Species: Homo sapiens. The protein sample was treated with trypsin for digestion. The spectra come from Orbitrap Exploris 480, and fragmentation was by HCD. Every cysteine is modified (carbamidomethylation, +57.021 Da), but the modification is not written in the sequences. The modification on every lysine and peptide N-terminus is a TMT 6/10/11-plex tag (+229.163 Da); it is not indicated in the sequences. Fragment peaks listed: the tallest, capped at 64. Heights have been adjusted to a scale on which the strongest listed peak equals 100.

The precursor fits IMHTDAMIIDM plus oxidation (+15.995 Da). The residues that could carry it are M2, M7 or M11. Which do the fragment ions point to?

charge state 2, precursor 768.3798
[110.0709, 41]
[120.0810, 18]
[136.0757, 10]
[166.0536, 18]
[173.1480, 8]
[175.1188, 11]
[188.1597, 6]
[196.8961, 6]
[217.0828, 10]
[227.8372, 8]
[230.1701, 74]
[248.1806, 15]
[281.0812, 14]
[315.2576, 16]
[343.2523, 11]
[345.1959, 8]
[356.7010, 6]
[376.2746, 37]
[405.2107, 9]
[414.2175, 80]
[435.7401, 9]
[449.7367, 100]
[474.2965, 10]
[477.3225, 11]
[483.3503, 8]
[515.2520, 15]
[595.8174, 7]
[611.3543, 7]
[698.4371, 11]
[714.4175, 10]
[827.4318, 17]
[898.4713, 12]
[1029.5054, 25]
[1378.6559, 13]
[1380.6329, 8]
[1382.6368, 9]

Take y1 at 166.0536, b7²⁺ at 515.2520 and b7 at 1029.5054: this evidence fits M11 and not M7. M11, not M2, is consistent with b5²⁺ at 414.2175, b6²⁺ at 449.7367 and b7 at 1029.5054. Position of the modification: M11. Written out: IMHTDAMIIDM(ox).

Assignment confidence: very high
Interpreted peaks: 110.07: H immonium, 166.05: y1, 217.08: y2-CH4SO, 230.17: cleaved tag, 281.08: y2, 315.26: a1, 343.25: b1, 405.21: b5-H2O²⁺, 414.22: b5²⁺, 449.74: b6²⁺, 474.30: b2, 515.25: b7²⁺, 611.35: b3, 827.43: b5, 898.47: b6, 1029.51: b7